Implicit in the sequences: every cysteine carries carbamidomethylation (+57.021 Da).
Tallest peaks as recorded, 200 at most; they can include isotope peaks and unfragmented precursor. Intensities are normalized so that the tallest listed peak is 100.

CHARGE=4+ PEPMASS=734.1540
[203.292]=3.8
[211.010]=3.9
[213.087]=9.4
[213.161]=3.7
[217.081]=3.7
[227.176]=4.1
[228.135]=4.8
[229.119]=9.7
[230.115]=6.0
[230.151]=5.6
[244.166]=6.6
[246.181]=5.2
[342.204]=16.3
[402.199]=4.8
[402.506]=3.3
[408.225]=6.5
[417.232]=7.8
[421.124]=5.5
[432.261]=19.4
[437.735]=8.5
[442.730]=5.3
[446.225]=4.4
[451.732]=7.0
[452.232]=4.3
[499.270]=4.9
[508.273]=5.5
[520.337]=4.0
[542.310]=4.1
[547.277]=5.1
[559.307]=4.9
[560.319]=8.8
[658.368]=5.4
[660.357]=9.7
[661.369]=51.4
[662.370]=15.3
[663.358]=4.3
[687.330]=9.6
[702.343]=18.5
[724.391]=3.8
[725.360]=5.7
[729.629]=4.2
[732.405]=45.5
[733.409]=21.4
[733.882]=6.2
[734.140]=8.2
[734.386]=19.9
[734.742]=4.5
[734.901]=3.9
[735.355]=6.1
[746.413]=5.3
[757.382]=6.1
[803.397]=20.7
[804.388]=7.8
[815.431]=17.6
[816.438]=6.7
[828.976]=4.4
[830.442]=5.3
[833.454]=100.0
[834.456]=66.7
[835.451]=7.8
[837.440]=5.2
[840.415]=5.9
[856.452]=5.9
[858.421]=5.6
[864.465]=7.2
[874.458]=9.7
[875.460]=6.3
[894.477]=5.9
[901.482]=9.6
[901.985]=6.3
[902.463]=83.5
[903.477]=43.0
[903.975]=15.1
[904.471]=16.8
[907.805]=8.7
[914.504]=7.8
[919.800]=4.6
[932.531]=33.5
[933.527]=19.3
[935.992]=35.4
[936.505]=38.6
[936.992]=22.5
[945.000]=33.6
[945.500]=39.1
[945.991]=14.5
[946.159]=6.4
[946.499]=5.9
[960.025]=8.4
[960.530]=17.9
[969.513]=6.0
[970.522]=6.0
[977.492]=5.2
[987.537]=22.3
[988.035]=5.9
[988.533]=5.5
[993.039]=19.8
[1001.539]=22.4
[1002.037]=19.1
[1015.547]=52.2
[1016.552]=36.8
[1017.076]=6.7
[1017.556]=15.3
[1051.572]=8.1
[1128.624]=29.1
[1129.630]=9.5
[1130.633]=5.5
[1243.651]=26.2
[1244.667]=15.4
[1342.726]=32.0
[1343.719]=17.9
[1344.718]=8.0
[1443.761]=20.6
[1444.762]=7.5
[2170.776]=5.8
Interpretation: TSDRLETVILDVTKTESIVTATQWVK (confident, 99%)
Calculated mass: 2932.5757 Da
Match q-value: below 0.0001
Neutral mass: 2932.587 Da
Residues whose order the peaks leave open: T1-E6, K14-E16, V25-K26
Fragment assignments: y2 +VK (246.181), y3 +W (432.261), y4 +Q (560.319), y5 +T (661.369), y6 +A (732.405), y7 +T (833.454), y7^2 (417.232), y8 +V (932.531), y17^2 (960.025), b6 (702.343), b7 +T (803.397), b7^2 (402.199), b8 +V (902.463), b8^2 (451.732), b9 +I (1015.547), b9^2 (508.273), b10 +L (1128.624), b11 +D (1243.651), b12 +V (1342.726), b13 +T (1443.761), b16^2 +KTE (901.482), b17^2 +S (945.000), b18^2 +I (1001.539), y4-H2O (542.310), y7-H2O (815.431), y7-H2O^2 (408.225), y8-H2O (914.504), y16-H2O^2 (894.477), b8-H2O^2 (442.730), b9-H2O^2 (499.270), b12-NH3^2 (663.358), b17-H2O^2 (935.992), b18-NH3^2 (993.039), a8 (874.458), int VI (213.161), int ES (217.081), int IL (227.176), int LD (229.119), int TQ (230.115), int TK (230.151), int ILD (342.204), int KTES (446.225), b8^2+i (452.232), y5+i (662.370), y6+i (733.409), y7-H2O+i (816.438), y7+i (834.456), a8+i (875.460), b16^2+i (901.985), y8+i (933.527), b17^2+i (945.500), y17^2+i (960.530), b18^2+i (1002.037), b9+i (1016.552), b9+2i (1017.556), b10+i (1129.630), b10+2i (1130.633), b12+i (1343.719), b12+2i (1344.718), b13+i (1444.762)

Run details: In terms of species, the sample is from Mus musculus. Sample conditions: material: primary hepatocytes; genotype: liver-specific Cluh knockout. Digestion enzyme: trypsin. Spectra were acquired by HCD fragmentation; the instrument was Q Exactive.